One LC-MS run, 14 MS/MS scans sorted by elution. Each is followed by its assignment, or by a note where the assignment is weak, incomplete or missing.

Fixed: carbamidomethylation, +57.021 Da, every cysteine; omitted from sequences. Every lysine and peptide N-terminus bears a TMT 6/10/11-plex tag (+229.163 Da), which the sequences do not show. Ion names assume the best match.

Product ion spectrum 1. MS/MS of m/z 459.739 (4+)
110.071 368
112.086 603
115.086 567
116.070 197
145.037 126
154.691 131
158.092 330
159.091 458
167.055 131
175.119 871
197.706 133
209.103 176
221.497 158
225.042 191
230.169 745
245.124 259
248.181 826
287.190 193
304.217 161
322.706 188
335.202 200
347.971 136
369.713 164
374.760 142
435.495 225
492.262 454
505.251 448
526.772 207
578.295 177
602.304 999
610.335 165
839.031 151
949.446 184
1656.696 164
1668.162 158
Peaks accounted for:
175.119: y1 +R
505.251: y4 +GWS
602.304: y5 +P
492.262: y8(2+) +PQR
287.190: b1 +G
158.092: y1-NH3
245.124: y2-NH3
526.772: y9-H3PO4(2+)
335.202: b4-NH3(2+)
112.086: imm. R-NH3
159.091: imm. W
230.169: whole tag
Suggested sequence: GRSRS(ph)PQRPGWSR
Chance of being right: 95%
Measured neutral mass: 1834.927 Da

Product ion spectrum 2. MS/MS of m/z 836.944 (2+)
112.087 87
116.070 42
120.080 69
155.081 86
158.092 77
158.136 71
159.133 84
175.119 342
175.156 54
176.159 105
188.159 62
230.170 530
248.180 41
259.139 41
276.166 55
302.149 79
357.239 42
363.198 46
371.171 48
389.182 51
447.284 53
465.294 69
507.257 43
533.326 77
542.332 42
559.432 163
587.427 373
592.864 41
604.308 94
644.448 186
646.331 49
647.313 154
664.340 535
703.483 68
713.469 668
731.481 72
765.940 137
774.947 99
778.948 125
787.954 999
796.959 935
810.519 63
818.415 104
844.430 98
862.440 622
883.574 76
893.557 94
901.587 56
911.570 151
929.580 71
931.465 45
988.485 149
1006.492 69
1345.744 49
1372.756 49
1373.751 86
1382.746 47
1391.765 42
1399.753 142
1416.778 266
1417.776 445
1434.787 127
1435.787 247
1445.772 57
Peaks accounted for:
175.119: y1 +R
276.166: y2 +T
363.198: y3 +S
664.340: y6 +PGF
862.440: y8 +PT
587.427: b1 +K
644.448: b2 +G
158.092: y1-NH3
259.139: y2-NH3
646.331: y6-H2O
647.313: y6-NH3
844.430: y8-H2O
931.465: y9-H3PO4
988.485: y10-H3PO4
713.469: b3-H3PO4
810.519: b4-H3PO4
911.570: b5-H3PO4
533.326: b7-H3PO4(2+)
559.432: a1
787.954: prec-H3PO4(2+)
155.081: internal-PG
302.149: internal-PGF
389.182: internal-PGFS
112.087: imm. R-NH3
120.080: imm. F
230.170: whole tag
Suggested sequence: KGS(ph)PTPGFSTR
Chance of being right: 90%
Could also be: KGSPT(ph)PGFSTR (10%)
Positional isomers that this scan does not fully resolve.
Measured neutral mass: 1671.873 Da

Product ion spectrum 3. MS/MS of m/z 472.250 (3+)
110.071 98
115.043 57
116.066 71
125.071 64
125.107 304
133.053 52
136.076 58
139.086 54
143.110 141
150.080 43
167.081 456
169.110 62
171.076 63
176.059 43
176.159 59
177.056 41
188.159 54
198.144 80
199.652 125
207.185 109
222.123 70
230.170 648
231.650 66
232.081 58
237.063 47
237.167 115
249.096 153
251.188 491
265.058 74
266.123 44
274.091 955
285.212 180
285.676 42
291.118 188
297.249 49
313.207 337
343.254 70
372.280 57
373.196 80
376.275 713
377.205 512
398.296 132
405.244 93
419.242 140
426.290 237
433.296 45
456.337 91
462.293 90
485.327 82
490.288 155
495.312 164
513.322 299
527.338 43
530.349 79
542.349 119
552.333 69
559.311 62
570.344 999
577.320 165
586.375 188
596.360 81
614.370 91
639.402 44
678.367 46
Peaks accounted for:
376.275: y1 +K
237.167: y2(2+) +P
377.205: b1 +M(ox)
490.288: b2 +I
577.320: b3 +S
678.367: b4 +T
542.349: y3-H3PO4
639.402: y4-H3PO4
426.290: b2-CH4SO
513.322: b3-CH4SO
559.311: b3-H2O
614.370: b4-CH4SO
462.293: a2
230.170: whole tag
Suggested sequence: M(ox)ISTPS(ph)PK
Chance of being right: 85%
Could also be: none of these (15%)
Measured neutral mass: 1413.728 Da

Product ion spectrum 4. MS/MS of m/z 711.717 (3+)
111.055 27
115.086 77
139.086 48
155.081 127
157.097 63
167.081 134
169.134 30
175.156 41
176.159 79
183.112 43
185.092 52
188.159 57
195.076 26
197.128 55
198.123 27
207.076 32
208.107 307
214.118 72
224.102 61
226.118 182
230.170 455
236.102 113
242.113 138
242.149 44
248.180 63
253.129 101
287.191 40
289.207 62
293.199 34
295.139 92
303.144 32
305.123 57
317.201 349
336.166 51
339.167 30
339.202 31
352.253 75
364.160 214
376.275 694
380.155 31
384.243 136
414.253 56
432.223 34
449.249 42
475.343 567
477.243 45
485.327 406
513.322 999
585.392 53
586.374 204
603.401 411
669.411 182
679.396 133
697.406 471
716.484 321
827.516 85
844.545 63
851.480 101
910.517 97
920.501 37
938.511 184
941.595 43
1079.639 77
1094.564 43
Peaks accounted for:
376.275: y1 +K
475.343: y2 +V
603.401: y3 +Q
716.484: y4 +L
844.545: y5 +Q
941.595: y6 +P
317.201: b1 +S
414.253: b2 +P
513.322: b3 +V
697.406: b5 +PS
851.480: b7 +PG
938.511: b8 +S
585.392: y3-H2O
586.374: y3-NH3
827.516: y5-NH3
679.396: b5-H2O
920.501: b8-H2O
1094.564: b10-H3PO4
289.207: a1
485.327: a3
669.411: a5
910.517: a8
155.081: internal-PG
157.097: internal-PS-CO
167.081: internal-PS-H2O
169.134: internal-PV-CO
185.092: internal-PS
197.128: internal-PV
198.123: internal-PQ-CO
224.102: internal-SPG-H2O
226.118: internal-PQ
242.113: internal-SPG
242.149: internal-QL
339.167: internal-PSPG
339.202: internal-PQL
230.170: whole tag
Suggested sequence: SPVPSPGSSS(ph)PQLQVK
Chance of being right: 80%
Could also be: SPVPSPGSS(ph)SPQLQVK (20%)
Positional isomers that this scan does not fully resolve.
Measured neutral mass: 2132.129 Da

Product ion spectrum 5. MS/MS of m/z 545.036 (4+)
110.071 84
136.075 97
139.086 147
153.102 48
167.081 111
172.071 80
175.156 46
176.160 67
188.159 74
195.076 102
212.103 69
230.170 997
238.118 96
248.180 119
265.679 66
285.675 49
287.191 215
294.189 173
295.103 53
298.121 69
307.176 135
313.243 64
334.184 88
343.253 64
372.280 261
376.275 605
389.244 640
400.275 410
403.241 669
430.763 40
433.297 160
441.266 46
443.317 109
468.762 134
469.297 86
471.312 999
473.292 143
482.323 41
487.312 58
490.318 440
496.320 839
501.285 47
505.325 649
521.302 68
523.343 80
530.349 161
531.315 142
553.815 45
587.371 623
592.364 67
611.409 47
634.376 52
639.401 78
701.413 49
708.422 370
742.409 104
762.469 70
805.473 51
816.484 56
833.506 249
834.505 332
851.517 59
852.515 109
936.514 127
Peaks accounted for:
376.275: y1 +K
490.318: y2 +N
587.371: y3 +P
294.189: y3(2+)
701.413: y4 +N
287.191: b1 +G
400.275: b2 +I
471.312: b3 +A
639.401: b5 +PA
473.292: y2-NH3
285.675: y3-NH3(2+)
708.422: b6-H3PO4
805.473: b7-H3PO4
936.514: b8-H3PO4
372.280: a2
443.317: a3
611.409: a5
230.170: whole tag
Suggested sequence: GIAPAS(ph)PMLGNASNPNK
Chance of being right: 99%
Measured neutral mass: 2176.115 Da

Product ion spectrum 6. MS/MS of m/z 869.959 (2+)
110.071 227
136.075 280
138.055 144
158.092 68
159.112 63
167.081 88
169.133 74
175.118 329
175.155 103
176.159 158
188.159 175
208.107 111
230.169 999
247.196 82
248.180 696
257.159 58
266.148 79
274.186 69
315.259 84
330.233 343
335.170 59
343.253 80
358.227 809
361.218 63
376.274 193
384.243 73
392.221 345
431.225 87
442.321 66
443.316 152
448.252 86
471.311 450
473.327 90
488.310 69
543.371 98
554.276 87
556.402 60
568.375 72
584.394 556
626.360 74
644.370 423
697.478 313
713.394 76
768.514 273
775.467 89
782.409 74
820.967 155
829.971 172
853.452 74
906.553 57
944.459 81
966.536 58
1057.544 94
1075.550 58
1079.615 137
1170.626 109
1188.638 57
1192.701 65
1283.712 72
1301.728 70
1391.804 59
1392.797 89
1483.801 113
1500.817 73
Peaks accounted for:
175.118: y1 +R
274.186: y2 +V
361.218: y3 +S
448.252: y4 +S
644.370: y6 +PV
358.227: b1 +Q
471.311: b2 +I
584.394: b3 +L
697.478: b4 +I
768.514: b5 +A
158.092: y1-NH3
257.159: y2-NH3
431.225: y4-NH3
626.360: y6-H2O
713.394: y7-H3PO4
944.459: y9-H3PO4
1057.544: y10-H3PO4
1170.626: y11-H3PO4
1283.712: y12-H3PO4
330.233: a1
443.316: a2
556.402: a3
820.967: prec-H3PO4(2+)
230.169: whole tag
Suggested sequence: QILIACS(ph)PVSSVR
Chance of being right: 99%
Measured neutral mass: 1737.903 Da

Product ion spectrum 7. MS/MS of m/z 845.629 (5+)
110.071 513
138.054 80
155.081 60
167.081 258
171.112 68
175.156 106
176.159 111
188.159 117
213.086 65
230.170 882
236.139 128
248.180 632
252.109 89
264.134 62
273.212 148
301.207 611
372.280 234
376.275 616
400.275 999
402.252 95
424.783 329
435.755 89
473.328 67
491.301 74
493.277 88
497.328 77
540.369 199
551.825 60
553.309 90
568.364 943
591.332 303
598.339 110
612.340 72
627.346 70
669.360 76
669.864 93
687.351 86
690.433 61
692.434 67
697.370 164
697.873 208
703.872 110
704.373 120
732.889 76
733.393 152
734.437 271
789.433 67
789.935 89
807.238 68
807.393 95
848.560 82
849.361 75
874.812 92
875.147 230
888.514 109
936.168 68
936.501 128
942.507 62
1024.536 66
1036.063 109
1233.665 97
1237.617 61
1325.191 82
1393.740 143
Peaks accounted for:
376.275: y1 +K
491.301: y2 +D
848.560: y3 +K
424.783: y3(2+)
591.332: y6(2+) +MSD
1393.740: y8 +PD
697.370: y8(2+)
732.889: y9(2+) +A
789.433: y10(2+) +L
874.812: y21(3+)
301.207: b1 +A
400.275: b2 +V
497.328: b3 +P
568.364: b4 +A
734.437: b6-H3PO4
888.514: b8-H3PO4
612.340: b11-H3PO4(2+)
669.360: b12-H3PO4(2+)
273.212: a1
372.280: a2
540.369: a4
155.081: internal-PG
171.112: internal-LG
213.086: internal-PD
252.109: internal-HN
493.277: internal-PPAAGV
553.309: internal-PELGR
110.071: imm. H
230.170: whole tag
669.864: b12-H3PO4(2+) isotope
697.873: y8(2+) isotope
789.935: y10(2+) isotope
875.147: y21(3+) isotope
Suggested sequence: AVPAPS(ph)PGPTHNS(ph)PELGRPPAAGVLAPDMSDKDK
Chance of being right: 95%
Measured neutral mass: 4223.109 Da

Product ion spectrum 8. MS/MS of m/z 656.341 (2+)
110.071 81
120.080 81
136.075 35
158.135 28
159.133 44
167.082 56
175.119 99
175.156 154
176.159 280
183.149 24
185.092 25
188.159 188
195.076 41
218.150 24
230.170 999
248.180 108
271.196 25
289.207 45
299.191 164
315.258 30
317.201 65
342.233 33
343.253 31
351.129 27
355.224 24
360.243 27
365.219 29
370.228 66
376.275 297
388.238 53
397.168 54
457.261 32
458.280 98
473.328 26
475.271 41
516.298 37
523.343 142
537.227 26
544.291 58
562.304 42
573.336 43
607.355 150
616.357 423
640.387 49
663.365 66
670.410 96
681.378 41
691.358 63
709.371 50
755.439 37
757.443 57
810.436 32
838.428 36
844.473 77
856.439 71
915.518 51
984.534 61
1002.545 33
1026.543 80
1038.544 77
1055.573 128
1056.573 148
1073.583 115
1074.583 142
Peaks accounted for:
376.275: y1 +K
523.343: y2 +F
670.410: y3 +F
757.443: y4 +S
844.473: y5 +S
915.518: y6 +A
397.168: b1 +S(ph)
370.228: b2-H3PO4
457.261: b3-H3PO4
537.227: b3-H2O
544.291: b4-H3PO4
691.358: b5-H3PO4
838.428: b6-H3PO4
607.355: prec-H3PO4(2+)
120.080: imm. F
230.170: whole tag
Suggested sequence: S(ph)ASSFFK
Chance of being right: 98%
Measured neutral mass: 1310.667 Da

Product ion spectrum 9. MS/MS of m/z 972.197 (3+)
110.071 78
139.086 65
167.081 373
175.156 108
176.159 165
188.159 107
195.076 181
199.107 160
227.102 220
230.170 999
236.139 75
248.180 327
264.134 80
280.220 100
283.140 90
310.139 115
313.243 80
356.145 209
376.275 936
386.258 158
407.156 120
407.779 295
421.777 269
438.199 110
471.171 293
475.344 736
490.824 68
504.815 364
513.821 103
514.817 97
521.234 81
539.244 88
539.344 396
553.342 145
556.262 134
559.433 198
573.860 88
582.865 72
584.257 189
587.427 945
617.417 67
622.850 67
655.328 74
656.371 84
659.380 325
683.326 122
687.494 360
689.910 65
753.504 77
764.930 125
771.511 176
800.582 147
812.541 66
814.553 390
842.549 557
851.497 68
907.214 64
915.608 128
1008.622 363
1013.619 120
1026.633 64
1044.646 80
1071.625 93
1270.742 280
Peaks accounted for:
376.275: y1 +K
475.344: y2 +V
687.494: y4 +VI
800.582: y5 +L
915.608: y6 +D
1044.646: y7 +E
1270.742: y9 +PE
587.427: b1 +K
771.511: b3 +PS
386.258: b3(2+)
842.549: b4 +A
421.777: b4(2+)
1026.633: y7-H2O
513.821: y7-H2O(2+)
753.504: b3-H2O
1008.622: b6-H3PO4
504.815: b6-H3PO4(2+)
553.342: b7-H3PO4(2+)
659.380: b9-H3PO4(2+)
559.433: a1
814.553: a4
199.107: internal-TP
227.102: internal-PE
310.139: internal-PPD
356.145: internal-PEE
438.199: internal-PPDQ
471.171: internal-PEED
539.244: internal-PPDQT
584.257: internal-PEEDL
683.326: internal-PEEDLV
230.170: whole tag
Suggested sequence: KPSAPS(ph)PPDQTPEEDLVIVK
Chance of being right: 99%
Measured neutral mass: 2913.569 Da

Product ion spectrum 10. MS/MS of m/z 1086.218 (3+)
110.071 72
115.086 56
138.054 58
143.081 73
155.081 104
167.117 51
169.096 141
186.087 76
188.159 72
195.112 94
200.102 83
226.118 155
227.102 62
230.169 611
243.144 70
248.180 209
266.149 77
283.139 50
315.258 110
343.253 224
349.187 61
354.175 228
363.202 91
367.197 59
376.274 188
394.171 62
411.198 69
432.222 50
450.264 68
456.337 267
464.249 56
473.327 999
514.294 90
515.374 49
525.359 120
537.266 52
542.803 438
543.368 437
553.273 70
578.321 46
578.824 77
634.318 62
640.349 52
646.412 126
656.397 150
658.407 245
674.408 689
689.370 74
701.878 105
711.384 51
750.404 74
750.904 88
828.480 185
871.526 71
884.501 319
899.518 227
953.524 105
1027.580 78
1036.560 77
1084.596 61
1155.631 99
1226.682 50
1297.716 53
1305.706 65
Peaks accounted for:
376.274: y1 +K
473.327: y2 +P
658.407: y4 +GQ
884.501: y6 +PE
343.253: b1 +L
456.337: b2 +L
543.368: b3 +S
674.408: b4 +M
828.480: b6 +PG
899.518: b7 +A
1027.580: b8 +Q
1084.596: b9 +G
1155.631: b10 +A
1226.682: b11 +A
1297.716: b12 +A
953.524: y7-H3PO4
525.359: b3-H2O
656.397: b4-H2O
315.258: a1
515.374: a3
646.412: a4
871.526: a7
115.086: internal-AA-CO
143.081: internal-AA
155.081: internal-PG
167.117: internal-PP-CO
169.096: internal-PA
186.087: internal-QG
195.112: internal-PP
200.102: internal-AQ
226.118: internal-QP
227.102: internal-EP
266.149: internal-PPA
283.139: internal-GQP
354.175: internal-PGAQ
363.202: internal-PPPA
367.197: internal-PPAT
411.198: internal-PGAQG
464.249: internal-PPPAT
230.169: whole tag
Suggested sequence: LLSMPGAQGAAAAGSEPPPATTS(ph)PEGQPK
Chance of being right: 90%
Measured neutral mass: 3255.632 Da

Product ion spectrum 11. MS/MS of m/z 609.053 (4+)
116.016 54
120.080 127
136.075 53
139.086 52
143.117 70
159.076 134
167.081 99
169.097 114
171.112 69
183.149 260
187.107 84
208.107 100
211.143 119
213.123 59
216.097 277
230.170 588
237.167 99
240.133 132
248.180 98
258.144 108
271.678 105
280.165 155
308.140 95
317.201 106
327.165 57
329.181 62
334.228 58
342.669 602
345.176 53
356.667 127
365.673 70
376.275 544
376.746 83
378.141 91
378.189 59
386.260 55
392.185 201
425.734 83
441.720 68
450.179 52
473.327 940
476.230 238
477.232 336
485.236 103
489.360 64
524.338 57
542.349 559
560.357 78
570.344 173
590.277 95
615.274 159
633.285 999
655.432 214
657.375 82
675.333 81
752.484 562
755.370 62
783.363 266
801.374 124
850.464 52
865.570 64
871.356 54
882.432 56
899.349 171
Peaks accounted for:
376.275: y1 +K
473.327: y2 +P
237.167: y2(2+)
850.464: y5 +PLS(ph)
425.734: y5(2+)
317.201: b1 +S
477.232: b2 +C
899.349: b6
542.349: y3-H3PO4
271.678: y3-H3PO4(2+)
655.432: y4-H3PO4
752.484: y5-H3PO4
376.746: y5-H3PO4(2+)
865.570: y6-H3PO4
633.285: b4-H3PO4
801.374: b6-H3PO4
871.356: a6
143.117: internal-AV-CO
159.076: internal-SA
169.097: internal-PA
171.112: internal-AV
183.149: internal-LP-CO
187.107: internal-VS
211.143: internal-LP
216.097: internal-SQ
240.133: internal-AVS-H2O
258.144: internal-AVS
329.181: internal-SQL
345.176: internal-SAVS
378.141: internal-PLS(ph)
230.170: whole tag
Suggested sequence: SCSS(ph)PAVSAVSQLPLS(ph)PK
Chance of being right: 70%
Could also be: SCS(ph)SPAVSAVSQLPLS(ph)PK (25%)
Positional isomers that this scan does not fully resolve.
Measured neutral mass: 2432.183 Da

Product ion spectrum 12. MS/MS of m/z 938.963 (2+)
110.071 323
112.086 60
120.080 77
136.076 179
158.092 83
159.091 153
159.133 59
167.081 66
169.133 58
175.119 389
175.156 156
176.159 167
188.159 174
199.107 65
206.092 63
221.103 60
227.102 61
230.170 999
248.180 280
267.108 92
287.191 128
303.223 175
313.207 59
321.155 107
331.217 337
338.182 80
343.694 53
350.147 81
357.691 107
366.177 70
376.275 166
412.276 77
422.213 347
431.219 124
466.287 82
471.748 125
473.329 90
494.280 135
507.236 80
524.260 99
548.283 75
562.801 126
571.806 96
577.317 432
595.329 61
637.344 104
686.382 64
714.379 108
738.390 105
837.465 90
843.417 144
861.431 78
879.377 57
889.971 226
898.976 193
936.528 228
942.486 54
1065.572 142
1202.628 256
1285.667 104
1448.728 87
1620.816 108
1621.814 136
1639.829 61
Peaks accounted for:
175.119: y1 +R
338.182: y2 +Y
524.260: y3 +W
637.344: y4 +L
738.390: y5 +T
837.465: y6 +V
936.528: y7 +V
1065.572: y8 +E
1202.628: y9 +H
331.217: b1 +T
494.280: b2 +Y
158.092: y1-NH3
321.155: y2-NH3
507.236: y3-NH3
1285.667: y10-H3PO4
1448.728: y11-H3PO4
577.317: b3-H3PO4
714.379: b4-H3PO4
843.417: b5-H3PO4
942.486: b6-H3PO4
471.748: b6-H3PO4(2+)
571.806: b8-H3PO4(2+)
303.223: a1
466.287: a2
889.971: prec-H3PO4(2+)
267.108: internal-HE
350.147: internal-WY
366.177: internal-HEV
110.071: imm. H
112.086: imm. R-NH3
136.076: imm. Y
159.091: imm. W
230.170: whole tag
Suggested sequence: TYT(ph)HEVVTLWYR
Chance of being right: 99%
Measured neutral mass: 1875.911 Da

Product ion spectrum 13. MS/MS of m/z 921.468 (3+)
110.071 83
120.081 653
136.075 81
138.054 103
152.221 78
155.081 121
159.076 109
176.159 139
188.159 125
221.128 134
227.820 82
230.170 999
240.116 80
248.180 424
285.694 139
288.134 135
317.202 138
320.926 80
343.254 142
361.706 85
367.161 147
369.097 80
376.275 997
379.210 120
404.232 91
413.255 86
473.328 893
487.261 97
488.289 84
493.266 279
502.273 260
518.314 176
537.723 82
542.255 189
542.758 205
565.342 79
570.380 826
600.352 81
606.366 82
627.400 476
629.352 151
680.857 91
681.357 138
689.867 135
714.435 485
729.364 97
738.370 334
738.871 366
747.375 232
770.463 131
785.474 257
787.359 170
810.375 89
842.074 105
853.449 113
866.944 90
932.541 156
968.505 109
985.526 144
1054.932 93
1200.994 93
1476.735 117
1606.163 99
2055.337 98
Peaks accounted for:
376.275: y1 +K
473.328: y2 +P
570.380: y3 +P
285.694: y3(2+)
627.400: y4 +G
714.435: y5 +S
785.474: y6 +A
932.541: y7 +F
317.202: b1 +S
404.232: b2 +S
542.255: b7(2+)
787.359: b11(2+)
629.352: b4-H3PO4
379.210: b5-H3PO4(2+)
985.526: b7-H3PO4
493.266: b7-H3PO4(2+)
680.857: b10-H3PO4(2+)
738.370: b11-H3PO4(2+)
866.944: b14-H3PO4(2+)
155.081: internal-GP
159.076: internal-GT
120.081: imm. F
230.170: whole tag
542.758: b7(2+) isotope
681.357: b10-H3PO4(2+) isotope
738.871: b11-H3PO4(2+) isotope
Suggested sequence: SSRS(ph)QLDLFDDVGTFASGPPK
Chance of being right: 90%
Could also be: SS(ph)RSQLDLFDDVGTFASGPPK (5%)
Positional isomers that this scan does not fully resolve.
Measured neutral mass: 2761.382 Da

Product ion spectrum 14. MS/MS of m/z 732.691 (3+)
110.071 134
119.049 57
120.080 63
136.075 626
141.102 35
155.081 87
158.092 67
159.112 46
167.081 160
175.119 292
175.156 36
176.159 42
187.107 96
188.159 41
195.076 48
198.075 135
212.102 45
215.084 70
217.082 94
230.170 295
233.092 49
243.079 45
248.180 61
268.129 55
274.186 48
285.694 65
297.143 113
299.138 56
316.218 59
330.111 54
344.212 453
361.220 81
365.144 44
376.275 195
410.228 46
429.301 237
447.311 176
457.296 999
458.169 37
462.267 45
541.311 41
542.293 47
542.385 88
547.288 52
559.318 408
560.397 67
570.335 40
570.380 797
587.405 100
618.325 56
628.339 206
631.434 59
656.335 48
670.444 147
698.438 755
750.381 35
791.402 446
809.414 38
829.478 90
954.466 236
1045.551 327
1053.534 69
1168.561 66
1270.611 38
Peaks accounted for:
175.119: y1 +R
274.186: y2 +V
361.220: y3 +S
462.267: y4 +T
559.318: y5 +P
344.212: b1 +N
457.296: b2 +L
570.380: b3 +L
698.438: b4 +Q
829.478: b5 +M
1045.551: b7 +TD
158.092: y1-NH3
541.311: y5-H2O
542.293: y5-NH3
628.339: y6-H3PO4
791.402: y7-H3PO4
954.466: y8-H3PO4
1053.534: y9-H3PO4
1168.561: y10-H3PO4
316.218: a1
429.301: a2
542.385: a3
670.444: a4
159.112: internal-SV-CO
187.107: internal-SV
217.082: internal-TD
136.075: imm. Y
230.170: whole tag
Suggested sequence: NLLQMTDVYYS(ph)PTSVR
Chance of being right: 99%
Measured neutral mass: 2195.051 Da

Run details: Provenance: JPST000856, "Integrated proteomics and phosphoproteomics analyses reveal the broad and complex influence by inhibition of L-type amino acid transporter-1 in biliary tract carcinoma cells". The sample was obtained from Homo sapiens. The sample: strain: KKU-213; material: biliary tract cancer cells; extract: IMAC phosphopeptide enrichment. The protease used was trypsin. Acquisition was done on Q Exactive.